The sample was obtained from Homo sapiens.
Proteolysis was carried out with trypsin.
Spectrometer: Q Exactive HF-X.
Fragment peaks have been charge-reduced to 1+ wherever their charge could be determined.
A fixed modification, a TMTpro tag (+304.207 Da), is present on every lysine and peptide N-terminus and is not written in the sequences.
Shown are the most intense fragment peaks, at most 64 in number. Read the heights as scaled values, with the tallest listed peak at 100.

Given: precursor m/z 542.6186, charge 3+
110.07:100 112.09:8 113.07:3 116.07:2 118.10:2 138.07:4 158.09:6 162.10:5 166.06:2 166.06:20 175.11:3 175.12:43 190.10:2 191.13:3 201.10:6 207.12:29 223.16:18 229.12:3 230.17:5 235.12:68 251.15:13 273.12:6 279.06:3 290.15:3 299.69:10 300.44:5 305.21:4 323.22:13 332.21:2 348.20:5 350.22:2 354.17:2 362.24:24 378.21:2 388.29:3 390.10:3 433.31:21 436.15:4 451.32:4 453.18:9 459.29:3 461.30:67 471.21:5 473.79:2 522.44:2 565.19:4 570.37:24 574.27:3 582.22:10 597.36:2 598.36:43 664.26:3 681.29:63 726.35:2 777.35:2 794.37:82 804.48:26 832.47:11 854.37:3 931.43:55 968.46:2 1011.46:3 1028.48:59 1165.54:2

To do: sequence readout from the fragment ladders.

Given a precursor m/z of 542.6186 and a charge of 3+, the neutral mass equals 1624.834 Da.

y series, C-terminal end first, starting from the mass of water plus a proton (19.018):
y1 175.12: +156.10 = R
y2 290.15: +115.03 = D
y3 453.18: +163.03 = M(+31.99)
y4 582.22: +129.04 = E
y5 681.29: +99.07 = V
y6 794.37: +113.08 = L/I
y7 931.43: +137.06 = H
y8 1028.48: +97.05 = P
y9 1165.54: +137.06 = H
The gap from the last y ion to the whole peptide (MH+) is 460.30, which corresponds to a gap (could be R, or G + V, after taking off the terminal +304.21, in either order)

We read the b series from the N-terminus, starting from a proton (1.007):
b1 362.24: +361.23 = G with the terminal +304.21
b2 461.30: +99.06 = V
b3 598.36: +137.06 = H
b5 832.47: +234.11 = a gap (could be A + Y, or F + S, or H + P, in either order)

The matched peptide reads GVHPHIVEM[Dioxidation]DR and has a calculated mass of 1624.832 Da. These steps cannot tell L from I.

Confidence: good
Peak assignments: 175.12 y1; 290.15 y2; 453.18 y3; 582.22 y4; 681.29 y5; 794.37 y6; 931.43 y7; 1028.48 y8; 1165.54 y9; 362.24 b1; 461.30 b2; 598.36 b3; 299.69 b3²⁺; 832.47 b5; 158.09 y1-NH3; 273.12 y2-NH3; 436.15 y3-NH3; 565.19 y4-NH3; 664.26 y5-NH3; 777.35 y6-NH3; 1011.46 y8-NH3; 574.27 y9-H2O²⁺; 433.31 a2; 570.37 a3; 804.48 a5; 207.12 int HP-CO; 223.16 int HI-CO; 229.12 int VE; 235.12 int HP; 251.15 int HI; 279.06 int M[Dioxidation]D; 348.20 int PHI; 350.22 int HIV; 110.07 imm H; 112.09 imm R-NH3; 305.21 cleaved tag